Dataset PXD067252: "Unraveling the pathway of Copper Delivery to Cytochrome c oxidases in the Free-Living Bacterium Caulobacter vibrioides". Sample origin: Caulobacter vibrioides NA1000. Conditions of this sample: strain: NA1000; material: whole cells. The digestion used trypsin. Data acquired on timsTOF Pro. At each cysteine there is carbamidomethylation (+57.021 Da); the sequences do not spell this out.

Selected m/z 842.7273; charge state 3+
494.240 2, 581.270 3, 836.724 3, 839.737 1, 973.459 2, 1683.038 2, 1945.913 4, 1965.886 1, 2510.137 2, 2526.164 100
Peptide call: IGADHSPYVICELSGNHN(deam)GSLER [40%] or IGADHSPYVICELSGN(deam)HNGSLER [5%] or none of these [55%]
Observed mass: 2525.160 Da
Explained peaks (top candidate):
b5 494.240
b6 581.270
p-H2O^3+ 836.724
y17^2+ 973.459
y17 1945.913
b18 1965.886
p 2526.164